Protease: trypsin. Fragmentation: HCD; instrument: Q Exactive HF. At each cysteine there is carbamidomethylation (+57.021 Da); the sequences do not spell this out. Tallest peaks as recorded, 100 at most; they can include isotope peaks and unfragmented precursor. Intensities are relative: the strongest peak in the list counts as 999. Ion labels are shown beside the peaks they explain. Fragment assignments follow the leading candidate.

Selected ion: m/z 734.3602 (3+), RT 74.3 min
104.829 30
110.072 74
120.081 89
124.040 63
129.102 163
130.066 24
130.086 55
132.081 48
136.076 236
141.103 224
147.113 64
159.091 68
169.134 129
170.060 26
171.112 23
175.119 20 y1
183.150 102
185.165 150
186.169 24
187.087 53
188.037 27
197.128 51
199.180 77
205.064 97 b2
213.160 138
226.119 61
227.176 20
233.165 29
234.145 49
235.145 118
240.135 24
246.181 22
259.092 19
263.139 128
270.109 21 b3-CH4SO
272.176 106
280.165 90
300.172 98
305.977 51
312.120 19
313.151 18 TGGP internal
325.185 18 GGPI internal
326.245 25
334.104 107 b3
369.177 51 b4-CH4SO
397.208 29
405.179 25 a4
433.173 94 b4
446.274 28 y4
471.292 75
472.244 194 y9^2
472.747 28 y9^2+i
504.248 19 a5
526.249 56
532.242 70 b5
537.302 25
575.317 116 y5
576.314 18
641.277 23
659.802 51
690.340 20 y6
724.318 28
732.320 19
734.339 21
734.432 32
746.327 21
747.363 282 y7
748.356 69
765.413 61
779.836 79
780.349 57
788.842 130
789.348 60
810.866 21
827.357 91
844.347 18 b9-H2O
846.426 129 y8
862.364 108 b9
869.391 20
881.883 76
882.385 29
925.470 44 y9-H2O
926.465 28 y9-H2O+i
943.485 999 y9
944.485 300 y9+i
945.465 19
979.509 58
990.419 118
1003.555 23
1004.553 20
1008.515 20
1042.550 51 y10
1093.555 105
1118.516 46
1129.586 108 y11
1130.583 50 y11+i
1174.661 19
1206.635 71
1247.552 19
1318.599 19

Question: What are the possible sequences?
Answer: GM[+15.9949]EVVDTGGPISVPVGDETLGR (near certain, 99%)

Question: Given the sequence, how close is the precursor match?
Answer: The deviation from the calculated m/z of 734.3633 is -4.3 ppm.

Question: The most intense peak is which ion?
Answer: The ion y9 gives the peak at m/z 943.485; it corresponds to the last 9 residues (PVGDETLGR), charge 1+.

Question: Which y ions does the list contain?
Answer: y1, y4, y5, y6, y7, y8, y9, y10 and y11.

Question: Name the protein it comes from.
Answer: ATP synthase subunit beta (atpD, Q180W5), residues 68 to 89.